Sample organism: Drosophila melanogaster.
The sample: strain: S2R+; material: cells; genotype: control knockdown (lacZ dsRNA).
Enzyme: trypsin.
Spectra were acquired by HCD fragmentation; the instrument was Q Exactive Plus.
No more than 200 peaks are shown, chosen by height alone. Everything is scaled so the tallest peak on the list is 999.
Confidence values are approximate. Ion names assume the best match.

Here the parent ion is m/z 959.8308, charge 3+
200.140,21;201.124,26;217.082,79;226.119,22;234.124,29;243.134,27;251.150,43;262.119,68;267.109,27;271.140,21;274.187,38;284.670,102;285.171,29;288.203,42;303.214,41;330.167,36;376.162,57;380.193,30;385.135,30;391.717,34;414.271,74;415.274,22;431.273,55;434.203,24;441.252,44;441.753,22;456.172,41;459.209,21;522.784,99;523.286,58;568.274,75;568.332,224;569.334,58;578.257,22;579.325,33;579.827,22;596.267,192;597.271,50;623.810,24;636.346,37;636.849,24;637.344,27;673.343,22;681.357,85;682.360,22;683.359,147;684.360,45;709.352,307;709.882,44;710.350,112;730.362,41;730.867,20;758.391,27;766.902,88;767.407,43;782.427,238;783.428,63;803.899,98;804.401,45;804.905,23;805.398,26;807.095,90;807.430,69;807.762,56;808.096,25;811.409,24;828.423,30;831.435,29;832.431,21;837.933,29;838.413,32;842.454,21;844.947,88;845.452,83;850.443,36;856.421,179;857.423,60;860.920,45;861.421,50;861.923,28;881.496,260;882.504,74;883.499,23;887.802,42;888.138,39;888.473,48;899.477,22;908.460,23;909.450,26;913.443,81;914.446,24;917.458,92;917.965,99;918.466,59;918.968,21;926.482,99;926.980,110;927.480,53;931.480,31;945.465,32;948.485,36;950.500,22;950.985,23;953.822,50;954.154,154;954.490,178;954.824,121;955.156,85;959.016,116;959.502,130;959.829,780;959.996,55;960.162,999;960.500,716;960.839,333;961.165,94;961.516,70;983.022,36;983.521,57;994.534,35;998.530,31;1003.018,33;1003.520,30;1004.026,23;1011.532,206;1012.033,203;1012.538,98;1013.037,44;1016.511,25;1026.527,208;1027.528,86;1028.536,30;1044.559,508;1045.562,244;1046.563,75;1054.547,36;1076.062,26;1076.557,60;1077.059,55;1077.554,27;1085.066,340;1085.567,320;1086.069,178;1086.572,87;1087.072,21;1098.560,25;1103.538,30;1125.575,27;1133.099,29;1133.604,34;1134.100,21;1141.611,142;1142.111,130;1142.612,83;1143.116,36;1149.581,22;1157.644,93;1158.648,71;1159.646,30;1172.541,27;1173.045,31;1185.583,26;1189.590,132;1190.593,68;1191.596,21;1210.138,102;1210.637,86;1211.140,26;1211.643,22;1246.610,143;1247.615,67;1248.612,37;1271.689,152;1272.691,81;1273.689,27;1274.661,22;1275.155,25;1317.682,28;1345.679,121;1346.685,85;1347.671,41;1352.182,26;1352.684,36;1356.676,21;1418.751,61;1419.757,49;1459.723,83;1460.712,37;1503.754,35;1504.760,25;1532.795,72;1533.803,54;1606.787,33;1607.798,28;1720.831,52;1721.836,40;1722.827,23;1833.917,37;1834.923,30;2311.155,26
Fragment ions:
- y2 +KR, 303.214
- y3 +Q, 431.273
- y4 +H, 568.332
- y4++, 284.670
- y5 +D, 683.359
- y6 +V, 782.427
- y6++, 391.717
- y7 +V, 881.496
- y7++, 441.252
- y8 +Y, 1044.559
- y8++, 522.784
- y9 +I, 1157.644
- y9++, 579.325
- y10 +N, 1271.689
- y10++, 636.346
- y11 +F, 1418.751
- y11++, 709.882
- y12 +N, 1532.795
- y12++, 766.902
- y14++ +GV, 844.947
- y15++ +Y, 926.482
- y16++ +L, 983.022
- y17++ +G, 1011.532
- y18++ +F, 1085.066
- y19++ +L, 1141.611
- y20++ +H, 1210.138
- y21++ +E, 1274.661
- y22+++ +L, 887.802
- b2 +SE, 217.082
- b3 +L, 330.167
- b4 +E, 459.209
- b5 +H, 596.267
- b6 +L, 709.352
- b7 +F, 856.421
- b8 +G, 913.443
- b9 +L, 1026.527
- b10 +Y, 1189.590
- b11 +G, 1246.610
- b11++, 623.810
- b12 +V, 1345.679
- b12++, 673.343
- b13 +N, 1459.723
- b13++, 730.362
- b14 +F, 1606.787
- b14++, 803.899
- b15 +N, 1720.831
- b15++, 860.920
- b16 +I, 1833.917
- b16++, 917.458
- b23++, 1352.182
- y12-NH3++, 758.391
- y17-NH3++, 1003.018
- y18-H2O++, 1076.062
- y18-NH3++, 1076.557
- y19-NH3++, 1133.099
- b5-H2O, 578.257
- b7-H2O, 838.413
- b16-H2O++, 908.460
- a5, 568.274
- a6, 681.357
- a7, 828.423
- a9, 998.530
- a12, 1317.682
- p-H2O+++, 953.822
- p-NH3+++, 954.154
- p+++, 959.829
- int NF-CO, 234.124
- int EL, 243.134
- int HL, 251.150
- int NF, 262.119
- int EH, 267.109
- int GVN, 271.140
- int NFN, 376.162
- int LEH, 380.193
- int YGVN, 434.203
- y4++ isotope, 285.171
- y7++ isotope, 441.753
- y8++ isotope, 523.286
- y4 isotope, 569.334
- y9++ isotope, 579.827
- b5 isotope, 597.271
- y10++ isotope, 636.849
- a6 isotope, 682.360
- y5 isotope, 684.360
- b6 isotope, 710.350
- b13++ isotope, 730.867
- y12++ isotope, 767.407
- y6 isotope, 783.428
- b14++ isotope, 804.401
- b14++ 2nd isotope, 804.905
- y14++ isotope, 845.452
- b7 isotope, 857.423
- b15++ isotope, 861.421
- b15++ 2nd isotope, 861.923
- y7 isotope, 882.504
- y22+++ isotope, 888.138
- y22+++ 2nd isotope, 888.473
- b8 isotope, 914.446
- b16++ isotope, 917.965
- b16++ 2nd isotope, 918.466
- b16++ 3rd isotope, 918.968
- y15++ isotope, 926.980
- y15++ 2nd isotope, 927.480
- p-NH3+++ isotope, 954.490
- p-NH3+++ 2nd isotope, 954.824
- p-NH3+++ 3rd isotope, 955.156
- p+++ isotope, 960.162
- p+++ 2nd isotope, 960.500
- p+++ 3rd isotope, 960.839
- y16++ isotope, 983.521
- y17-NH3++ isotope, 1003.520
- y17-NH3++ 2nd isotope, 1004.026
- y17++ isotope, 1012.033
- y17++ 2nd isotope, 1012.538
- y17++ 3rd isotope, 1013.037
- b9 isotope, 1027.528
- b9 2nd isotope, 1028.536
- y8 isotope, 1045.562
- y8 2nd isotope, 1046.563
- y18-NH3++ isotope, 1077.059
- y18-NH3++ 2nd isotope, 1077.554
- y18++ isotope, 1085.567
- y18++ 2nd isotope, 1086.069
- y18++ 3rd isotope, 1086.572
- y19-NH3++ isotope, 1133.604
- y19-NH3++ 2nd isotope, 1134.100
- y19++ isotope, 1142.111
- y19++ 2nd isotope, 1142.612
- y19++ 3rd isotope, 1143.116
- y9 isotope, 1158.648
- y9 2nd isotope, 1159.646
- b10 isotope, 1190.593
- b10 2nd isotope, 1191.596
- y20++ isotope, 1210.637
- y20++ 2nd isotope, 1211.140
- y20++ 3rd isotope, 1211.643
- b11 isotope, 1247.615
- b11 2nd isotope, 1248.612
- y10 isotope, 1272.691
- y10 2nd isotope, 1273.689
- y21++ isotope, 1275.155
- b12 isotope, 1346.685
- b23++ isotope, 1352.684
- y11 isotope, 1419.757
- y12 isotope, 1533.803
- b14 isotope, 1607.798
- b15 isotope, 1721.836
- b15 2nd isotope, 1722.827
- b16 isotope, 1834.923
ID: SELEHLFGLYGVNFNIYVVDHQKR
How sure: 0.99
Molecular formula: C133H197N35O37 | Theoretical neutral mass: 2876.4610 Da | Share of listed intensity explained: 88% | Bond coverage: 22 of 23 | From protein: Isoleucine--tRNA ligase, cytoplasmic (IleRS, Q8MSW0) | Residues: 1145-1168 | Organism: Drosophila melanogaster | Neutral mass: 2876.471 Da